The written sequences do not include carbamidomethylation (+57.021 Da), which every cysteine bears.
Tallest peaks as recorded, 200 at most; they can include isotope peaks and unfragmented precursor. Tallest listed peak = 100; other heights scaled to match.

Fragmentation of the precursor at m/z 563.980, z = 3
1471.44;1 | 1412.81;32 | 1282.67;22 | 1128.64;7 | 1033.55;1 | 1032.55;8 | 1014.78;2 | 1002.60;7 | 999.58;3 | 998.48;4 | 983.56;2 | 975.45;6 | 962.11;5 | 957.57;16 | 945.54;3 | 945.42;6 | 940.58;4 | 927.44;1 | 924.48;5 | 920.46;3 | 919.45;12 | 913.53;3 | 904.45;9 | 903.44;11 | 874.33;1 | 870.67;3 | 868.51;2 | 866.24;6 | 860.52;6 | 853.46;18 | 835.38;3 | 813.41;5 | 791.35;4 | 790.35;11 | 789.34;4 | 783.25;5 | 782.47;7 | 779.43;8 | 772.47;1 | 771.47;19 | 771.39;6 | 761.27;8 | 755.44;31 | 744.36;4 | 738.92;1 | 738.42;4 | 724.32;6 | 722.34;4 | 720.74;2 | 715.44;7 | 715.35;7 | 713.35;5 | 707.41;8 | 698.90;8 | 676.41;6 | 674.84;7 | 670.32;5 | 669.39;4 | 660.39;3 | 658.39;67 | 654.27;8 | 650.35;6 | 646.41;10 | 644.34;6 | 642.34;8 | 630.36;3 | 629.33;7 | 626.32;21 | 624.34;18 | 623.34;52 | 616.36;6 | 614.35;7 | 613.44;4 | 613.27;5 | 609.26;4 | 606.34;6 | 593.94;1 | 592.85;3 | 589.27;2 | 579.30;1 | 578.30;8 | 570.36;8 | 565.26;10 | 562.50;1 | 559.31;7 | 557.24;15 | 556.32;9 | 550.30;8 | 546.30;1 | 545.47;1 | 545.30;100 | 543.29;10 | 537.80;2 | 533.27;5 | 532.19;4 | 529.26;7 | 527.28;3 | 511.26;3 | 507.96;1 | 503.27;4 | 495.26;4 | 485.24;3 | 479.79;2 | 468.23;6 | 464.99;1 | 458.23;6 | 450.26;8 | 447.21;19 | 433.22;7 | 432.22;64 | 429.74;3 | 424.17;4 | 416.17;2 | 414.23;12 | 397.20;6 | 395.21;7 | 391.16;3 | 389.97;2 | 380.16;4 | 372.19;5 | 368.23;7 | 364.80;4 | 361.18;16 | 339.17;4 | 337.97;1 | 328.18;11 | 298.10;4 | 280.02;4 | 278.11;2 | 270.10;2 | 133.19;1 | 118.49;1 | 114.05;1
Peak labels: 361.18: y3 | 432.22: y4 | 545.30: y5 | 658.39: y6 | 771.47: y7 | 999.58: y9 | 592.85: y11^2 | 1412.81: y13 | 278.11: b2 | 919.45: b8 | 1032.55: b9 | 527.28: y5-H2O | 789.34: b7-NH3 | 414.23: internal IN[Deamidated]GK | 433.22: y4 isotope | 546.30: y5 isotope | 772.47: y7 isotope | 1033.55: b9 isotope
Suggested sequence: YNIN[Deamidated]GKDIIILAEGR
Certainty: fair, 75%
Other contenders: YN[Deamidated]INGKDIIILAEGR (speculative, 20%)
Too few site-determining ions to place the modification firmly.
Protein's organism: Flavobacterium johnsoniae

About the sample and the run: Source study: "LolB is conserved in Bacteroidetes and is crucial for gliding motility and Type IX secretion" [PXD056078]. The sample is from Flavobacterium johnsoniae. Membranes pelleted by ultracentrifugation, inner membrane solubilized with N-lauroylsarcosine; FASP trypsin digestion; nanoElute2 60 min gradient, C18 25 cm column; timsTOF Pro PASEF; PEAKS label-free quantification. Digestion protease: trypsin. Note that the instrument was timsTOF Pro.